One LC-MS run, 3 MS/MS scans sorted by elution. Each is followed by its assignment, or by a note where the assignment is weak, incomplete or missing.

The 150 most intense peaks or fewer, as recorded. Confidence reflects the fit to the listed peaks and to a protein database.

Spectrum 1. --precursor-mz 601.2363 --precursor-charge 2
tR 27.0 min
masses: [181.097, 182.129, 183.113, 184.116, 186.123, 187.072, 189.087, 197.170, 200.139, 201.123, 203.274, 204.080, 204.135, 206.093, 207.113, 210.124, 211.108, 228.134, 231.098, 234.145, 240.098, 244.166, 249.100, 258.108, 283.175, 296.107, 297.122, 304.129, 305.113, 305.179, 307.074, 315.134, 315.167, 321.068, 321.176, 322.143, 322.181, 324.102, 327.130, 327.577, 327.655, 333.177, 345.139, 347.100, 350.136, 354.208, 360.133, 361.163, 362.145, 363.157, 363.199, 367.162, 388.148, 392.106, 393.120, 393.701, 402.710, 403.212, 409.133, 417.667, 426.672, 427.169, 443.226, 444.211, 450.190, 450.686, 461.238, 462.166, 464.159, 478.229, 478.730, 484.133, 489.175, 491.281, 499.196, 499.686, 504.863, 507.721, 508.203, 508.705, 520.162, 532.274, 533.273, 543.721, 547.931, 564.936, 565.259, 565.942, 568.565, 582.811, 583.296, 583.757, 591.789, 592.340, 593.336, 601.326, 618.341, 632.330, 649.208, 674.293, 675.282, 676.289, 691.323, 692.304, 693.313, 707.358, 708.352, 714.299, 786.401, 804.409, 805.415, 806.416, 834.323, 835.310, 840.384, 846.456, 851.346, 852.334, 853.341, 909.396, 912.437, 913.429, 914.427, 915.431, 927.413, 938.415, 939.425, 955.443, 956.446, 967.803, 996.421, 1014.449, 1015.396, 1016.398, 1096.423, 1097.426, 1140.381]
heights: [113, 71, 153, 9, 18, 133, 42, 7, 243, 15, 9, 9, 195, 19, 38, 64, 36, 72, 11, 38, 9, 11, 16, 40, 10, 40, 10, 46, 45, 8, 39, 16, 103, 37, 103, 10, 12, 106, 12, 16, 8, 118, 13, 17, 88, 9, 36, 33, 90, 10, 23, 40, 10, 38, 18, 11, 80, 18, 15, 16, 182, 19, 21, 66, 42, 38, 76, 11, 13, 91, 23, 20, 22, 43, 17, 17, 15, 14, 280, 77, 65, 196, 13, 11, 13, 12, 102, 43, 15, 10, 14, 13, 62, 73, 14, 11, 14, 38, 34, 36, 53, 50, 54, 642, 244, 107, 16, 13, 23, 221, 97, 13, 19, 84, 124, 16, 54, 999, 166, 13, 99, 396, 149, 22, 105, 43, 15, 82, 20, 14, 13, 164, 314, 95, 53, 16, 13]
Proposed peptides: {"DAYC(cam)C(cam)AQQ(deam)GK": "98%"}
Modified residues: carbamidomethylation on C4, carbamidomethylation on C5 and deamidation on Q8; Protein match: DNA polymerase epsilon subunit 4 (POLE4, Q9NR33); Species: Homo sapiens; Measured neutral mass: 1200.458 Da
Annotated peaks: 186.123 y2-18 | 187.072 b2 | 204.135 y2 | 258.108 internal QQ(deam) | 296.107 internal YC(cam)-28 | 315.167 y3-18 | 321.068 internal C(cam)C(cam) | 322.143 a3 | 324.102 internal YC(cam) | 333.177 y3 | 350.136 b3 | 360.133 internal C(cam)AQ | 392.106 internal C(cam)C(cam)A | 426.672 y7^2+ | 427.169 y7^2+ isotope | 443.226 y4-18 | 444.211 y4-17 | 461.238 y4 | 484.133 internal YC(cam)C(cam) | 489.175 internal C(cam)AQQ(deam) | 499.686 y8-17^2+ | 508.203 y8^2+ | 508.705 y8^2+ isotope | 520.162 internal C(cam)C(cam)AQ | 532.274 y5 | 533.273 y5 isotope | 543.721 y9^2+ | 675.282 y6-17 | 692.304 y6 | 693.313 y6 isotope | 835.310 y7-17 | 852.334 y7 | 853.341 y7 isotope | 1015.396 y8 | 1016.398 y8 isotope

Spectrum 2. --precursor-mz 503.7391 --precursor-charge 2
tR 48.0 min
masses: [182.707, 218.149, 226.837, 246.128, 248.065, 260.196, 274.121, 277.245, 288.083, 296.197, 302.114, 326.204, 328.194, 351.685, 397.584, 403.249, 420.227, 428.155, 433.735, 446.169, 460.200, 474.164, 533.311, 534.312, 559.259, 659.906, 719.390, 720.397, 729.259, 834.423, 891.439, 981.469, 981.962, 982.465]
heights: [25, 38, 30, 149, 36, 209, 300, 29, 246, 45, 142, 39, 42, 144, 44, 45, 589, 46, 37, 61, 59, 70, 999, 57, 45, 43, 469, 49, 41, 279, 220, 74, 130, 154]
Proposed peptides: {"N(deam)GDWLC(cam)LK": "99%"}
Modified residues: deamidation on N1 and carbamidomethylation on C6; Protein match: Cytoplasmic dynein 2 heavy chain 1 (DYNC2H1, Q8NCM8); Species: Homo sapiens; Measured neutral mass: 1005.464 Da
Annotated peaks: 246.128 internal LC(cam)-28 | 260.196 y2 | 274.121 internal LC(cam) | 288.083 b3 | 302.114 internal DW | 351.685 y5-17^2+ | 420.227 y3 | 446.169 a4 | 460.200 internal WLC(cam) | 474.164 b4 | 533.311 y4 | 534.312 y4 isotope | 719.390 y5 | 720.397 y5 isotope | 729.259 b6-18 | 834.423 y6 | 891.439 y7

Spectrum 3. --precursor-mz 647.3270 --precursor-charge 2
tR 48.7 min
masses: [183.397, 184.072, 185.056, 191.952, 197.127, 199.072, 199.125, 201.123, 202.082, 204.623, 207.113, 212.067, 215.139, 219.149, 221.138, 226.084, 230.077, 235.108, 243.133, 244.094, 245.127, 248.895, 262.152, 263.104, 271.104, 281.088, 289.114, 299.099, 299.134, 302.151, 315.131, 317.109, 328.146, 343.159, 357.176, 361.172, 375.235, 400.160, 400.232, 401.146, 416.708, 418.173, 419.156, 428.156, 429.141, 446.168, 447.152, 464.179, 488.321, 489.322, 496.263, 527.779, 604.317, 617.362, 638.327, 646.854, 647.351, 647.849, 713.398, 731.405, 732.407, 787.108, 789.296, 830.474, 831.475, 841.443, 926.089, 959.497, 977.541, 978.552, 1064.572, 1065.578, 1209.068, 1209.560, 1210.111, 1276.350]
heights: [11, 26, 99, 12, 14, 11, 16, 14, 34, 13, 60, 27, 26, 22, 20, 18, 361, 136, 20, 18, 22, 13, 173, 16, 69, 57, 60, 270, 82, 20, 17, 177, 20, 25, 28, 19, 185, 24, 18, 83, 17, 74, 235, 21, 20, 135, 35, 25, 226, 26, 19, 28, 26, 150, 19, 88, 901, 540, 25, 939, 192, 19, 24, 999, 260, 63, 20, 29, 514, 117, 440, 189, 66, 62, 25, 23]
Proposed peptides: {"N(deam)NSFVNEIISR": "65%", "NN(deam)SFVNEIISR": "35%"}
Protein match: DNA mismatch repair protein Msh2 (MSH2, P43246); Species: Homo sapiens; Measured neutral mass: 1292.639 Da
Annotated peaks for the first candidate: 201.123 internal IS | 202.082 a2 | 207.113 internal SF-28 | 212.067 b2-18 | 215.139 internal EI-28 | 226.084 internal NE-18 | 230.077 b2 | 235.108 internal SF | 243.133 internal EI | 244.094 internal NE | 245.127 y2-17 | 262.152 y2 | 289.114 a3 | 299.099 b3-18 | 317.109 b3 | 343.159 internal VNE | 357.176 internal NEI | 375.235 y3 | 446.168 b4-18 | 447.152 b4-17 | 464.179 b4 | 488.321 y4 | 489.322 y4 isotope | 617.362 y5 | 713.398 y6-18 | 731.405 y6 | 732.407 y6 isotope | 830.474 y7 | 831.475 y7 isotope | 977.541 y8 | 978.552 y8 isotope | 1064.572 y9 | 1065.578 y9 isotope

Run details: Organism(s): Homo sapiens. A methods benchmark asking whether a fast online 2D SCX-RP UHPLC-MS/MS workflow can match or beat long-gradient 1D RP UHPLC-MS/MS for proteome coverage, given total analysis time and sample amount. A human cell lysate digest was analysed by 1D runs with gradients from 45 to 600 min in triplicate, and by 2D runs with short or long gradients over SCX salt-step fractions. Recorded for this sample: run type: fraction series; material: cell lysate tryptic digest; method: 2D SCX-RP UHPLC-MS/MS, short gradients; fraction: SCX 5 mM salt step. The proteins underwent trypsin digestion. Fragmentation was done with HCD.